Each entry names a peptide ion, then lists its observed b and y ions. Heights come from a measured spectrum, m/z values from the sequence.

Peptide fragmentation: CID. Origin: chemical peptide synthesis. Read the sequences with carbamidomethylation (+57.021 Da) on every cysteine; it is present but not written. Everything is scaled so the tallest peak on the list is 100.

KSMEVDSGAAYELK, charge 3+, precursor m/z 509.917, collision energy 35
147.113=3% [y1]
216.134=1% [b2]
260.197=13% [y2]
276.655=8% [y4^2]
288.147=3% [b5^2]
312.174=27% [y5^2]
345.660=5% [b6^2]
347.175=4% [b3]
347.692=17% [y6^2]
376.203=13% [y7^2]
389.239=28% [y3]
417.687=11% [b8^2]
419.719=32% [y8^2]
453.205=53% [b9^2]
476.217=16% [b4]
477.232=27% [y9^2]
488.724=81% [b10^2]
526.767=4% [y10^2]
552.303=100% [y4]
570.255=12% [b11^2]
575.286=15% [b5]
591.288=5% [y11^2]
623.340=97% [y5]
634.777=17% [b12^2]
656.808=8% [y12^2]
690.313=29% [b6]
691.319=36% [b13^2]
694.377=27% [y6]
700.324=11% [y13^2]
751.398=15% [y7]
777.345=17% [b7]
834.366=15% [b8]
838.430=7% [y8]
905.403=13% [b9]
953.457=1% [y9]
976.440=3% [b10]

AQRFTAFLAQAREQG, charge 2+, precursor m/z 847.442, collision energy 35
356.204=33% [b3]
468.259=12% [b8^2]
489.242=17% [y4]
503.272=12% [b4]
545.786=21% [y10^2]
560.279=38% [y5]
567.806=4% [b10^2]
596.309=4% [y11^2]
603.325=8% [b11^2]
604.320=8% [b5]
669.844=12% [y12^2]
675.357=29% [b6]
681.375=88% [b12^2]
688.337=29% [y6]
745.897=100% [b13^2]
747.894=42% [y13^2]
759.374=88% [y7]
809.926=54% [b14^2]
811.924=33% [y14^2]
822.426=54% [b7]
872.458=62% [y8]
935.510=62% [b8]
1006.547=58% [b9]
1019.527=83% [y9]
1090.564=75% [y10]
1134.605=50% [b10]
1191.612=58% [y11]
1205.643=29% [b11]
1338.680=88% [y12]

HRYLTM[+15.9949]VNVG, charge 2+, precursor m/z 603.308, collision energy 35
289.151=1% [y3]
294.167=2% [b2]
409.703=3% [b6^2]
459.237=5% [b7^2]
516.258=64% [b8^2]
565.792=100% [b9^2]
570.315=6% [b4]
636.302=1% [y6]
671.362=2% [b5]
818.398=4% [b6]
912.450=2% [y8]
917.466=9% [b7]
1031.509=3% [b8]

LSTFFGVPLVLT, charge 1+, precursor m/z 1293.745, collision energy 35
542.355=68% [y5]
641.423=2% [y6]
653.329=1% [b6]
698.445=6% [y7]
752.398=24% [b7]
845.513=6% [y8]
849.451=2% [b8]
962.535=22% [b9]
992.582=5% [y9]
1061.603=100% [b10]
1174.687=70% [b11]

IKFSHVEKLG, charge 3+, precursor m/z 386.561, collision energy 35
189.123=2% [y2]
242.186=6% [b2]
273.168=5% [y5^2]
307.176=6% [b5^2]
317.218=2% [y3]
341.698=26% [y6^2]
356.711=6% [b6^2]
421.232=9% [b7^2]
446.261=9% [y4]
458.748=100% [y8^2]
476.287=4% [b4]
485.279=7% [b8^2]
522.795=49% [y9^2]
545.329=11% [y5]
613.346=3% [b5]
682.388=2% [y6]
916.489=1% [y8]

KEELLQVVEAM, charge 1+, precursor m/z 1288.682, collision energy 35
500.271=8% [b4]
548.275=4% [y5]
613.356=28% [b5]
676.333=8% [y6]
741.414=32% [b6]
789.417=4% [y7]
840.483=92% [b7]
902.502=8% [y8]
939.551=100% [b8]
1068.594=76% [b9]
1139.631=88% [b10]
1160.587=8% [y10]